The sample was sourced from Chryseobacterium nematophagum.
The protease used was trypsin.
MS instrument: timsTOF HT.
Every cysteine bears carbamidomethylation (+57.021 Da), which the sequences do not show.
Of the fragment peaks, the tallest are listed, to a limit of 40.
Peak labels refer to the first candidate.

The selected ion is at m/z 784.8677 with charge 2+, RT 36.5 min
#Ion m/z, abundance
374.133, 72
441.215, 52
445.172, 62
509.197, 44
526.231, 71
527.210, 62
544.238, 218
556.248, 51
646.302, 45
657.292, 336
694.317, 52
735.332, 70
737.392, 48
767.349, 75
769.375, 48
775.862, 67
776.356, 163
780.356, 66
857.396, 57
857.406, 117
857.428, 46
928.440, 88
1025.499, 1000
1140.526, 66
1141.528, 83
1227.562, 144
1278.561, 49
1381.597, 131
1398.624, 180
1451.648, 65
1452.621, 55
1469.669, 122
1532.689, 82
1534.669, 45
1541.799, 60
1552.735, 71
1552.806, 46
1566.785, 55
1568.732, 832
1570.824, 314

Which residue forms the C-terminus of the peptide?
Lysine [K].

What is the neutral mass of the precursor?
1567.721 Da, calculated as (m/z − 1.00728) × 2.

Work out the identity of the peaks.
441.215: y3 +YMK, 556.248: y4 +D, 657.292: y5 +T, 857.406: y7 +SI, 928.440: y8 +A, 1025.499: y9 +P, 1140.526: y10 +D, 1227.562: y11 +S, 1398.624: y13 +GN, 1469.669: y14 +A, 735.332: y14²⁺, 544.238: b6, 1381.597: y13-NH3, 1451.648: y14-H2O, 1452.621: y14-NH3, 526.231: b6-H2O, 527.210: b6-NH3, 694.317: b8-H2O, 775.862: parent-H2O²⁺, 776.356: parent-NH3²⁺, 1568.732: parent, 374.133: internal-GNSD, 1141.528: y10 isotope

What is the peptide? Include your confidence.
VAGNSDPASITDYMK
Confidence in the match: 99%

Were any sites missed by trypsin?
Missed sites: 0.

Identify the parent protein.
RagB/SusD family nutrient uptake outer membrane protein (D1632_09150, A0A3M7LBT6), residues 369 to 383.

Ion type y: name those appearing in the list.
y3, y4, y5, y7, y8, y9, y10, y11, y13 and y14.